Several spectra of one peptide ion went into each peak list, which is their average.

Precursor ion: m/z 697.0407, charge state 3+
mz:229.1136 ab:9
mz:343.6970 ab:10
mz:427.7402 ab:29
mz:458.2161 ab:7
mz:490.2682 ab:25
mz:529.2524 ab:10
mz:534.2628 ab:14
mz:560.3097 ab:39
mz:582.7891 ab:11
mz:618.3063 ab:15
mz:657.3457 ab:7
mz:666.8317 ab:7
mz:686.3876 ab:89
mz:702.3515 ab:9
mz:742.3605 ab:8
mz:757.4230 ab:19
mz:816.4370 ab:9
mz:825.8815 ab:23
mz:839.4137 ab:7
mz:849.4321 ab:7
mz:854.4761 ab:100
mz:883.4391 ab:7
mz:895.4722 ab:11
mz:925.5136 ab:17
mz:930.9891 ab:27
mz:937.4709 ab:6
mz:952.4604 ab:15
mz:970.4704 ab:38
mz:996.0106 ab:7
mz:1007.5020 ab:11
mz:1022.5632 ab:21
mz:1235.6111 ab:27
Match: VEASAAKPESPPAPAPVPAFR
Reliability: 99%
Modified residues: none; Calculated mass: 2088.1004 Da; Matched intensity: 90%; Backbone bonds with an ion: 13 of 20; Residues the ladder does not order: V1-E2, S4-A5, P8-E9, P16-V17, P18-R21
Peak labels:
b2	229.1136
y6²⁺	343.6970
y8²⁺	427.7402
b5	458.2161
y4	490.2682
b6	529.2524
b11²⁺	534.2628
y11²⁺	560.3097
b12²⁺	582.7891
b13²⁺	618.3063
b7	657.3457
b14²⁺	666.8317
y6	686.3876
b15²⁺	702.3515
b16-NH3²⁺	742.3605
y7	757.4230
y16²⁺	816.4370
y8	854.4761
b9	883.4391
y18²⁺	895.4722
y9	925.5136
y19²⁺	930.9891
b10-H2O	952.4604
b10	970.4704
y10	1022.5632
b13	1235.6111

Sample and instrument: Taxonomy: Zea mays. Method used for fragmentation: CID.